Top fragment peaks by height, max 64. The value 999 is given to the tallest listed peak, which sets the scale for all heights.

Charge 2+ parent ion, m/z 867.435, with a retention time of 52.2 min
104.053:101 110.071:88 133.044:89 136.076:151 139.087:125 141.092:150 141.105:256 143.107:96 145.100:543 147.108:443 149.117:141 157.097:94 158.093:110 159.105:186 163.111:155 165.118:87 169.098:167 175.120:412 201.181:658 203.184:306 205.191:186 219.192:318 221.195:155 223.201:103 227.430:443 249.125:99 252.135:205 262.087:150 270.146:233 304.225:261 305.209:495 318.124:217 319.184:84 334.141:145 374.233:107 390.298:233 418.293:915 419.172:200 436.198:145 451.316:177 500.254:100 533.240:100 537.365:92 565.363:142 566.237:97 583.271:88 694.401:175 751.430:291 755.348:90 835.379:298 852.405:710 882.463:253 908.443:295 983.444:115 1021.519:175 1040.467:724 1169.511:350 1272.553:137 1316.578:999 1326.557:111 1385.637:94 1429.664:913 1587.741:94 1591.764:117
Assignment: (+304.21)-IFEGMPATFTC(+57.02)R, probability 99%
Calculated mass: 1732.8584 Da
Backbone bonds with an ion: 9 of 11
Source protein: Palladin (PALLD, A0A452G6Q2)
Location: 974-985
Neutral mass: 1732.855 Da
Peak identities: immonium M 104.053, immonium C(cam) 133.044, y1-NH3 158.093, int(PA) 169.098, y1 175.120, int(TF) 249.125, int(PAT-H2O) 252.135, int(TC(+57.02)) 262.087, int(PAT) 270.146, y2-NH3 318.124, int(FEG) 334.141, a1 390.298, b1 418.293, y3-NH3 419.172, y3 436.198, a2 537.365, b2 565.363, y4-NH3 566.237, y4 583.271, b3 694.401, b4 751.430, y6 755.348, y7-NH3 835.379, y7 852.405, b5 882.463, y8 983.444, y9 1040.467, y10 1169.511, y11 1316.578

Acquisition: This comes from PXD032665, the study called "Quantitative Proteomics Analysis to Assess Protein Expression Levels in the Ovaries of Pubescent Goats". Taxon: Capra hircus. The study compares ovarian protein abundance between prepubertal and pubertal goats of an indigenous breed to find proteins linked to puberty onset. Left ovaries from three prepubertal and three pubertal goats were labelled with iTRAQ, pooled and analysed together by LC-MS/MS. The digest was prepared with trypsin. What were the spectra measured on? Q Exactive HF.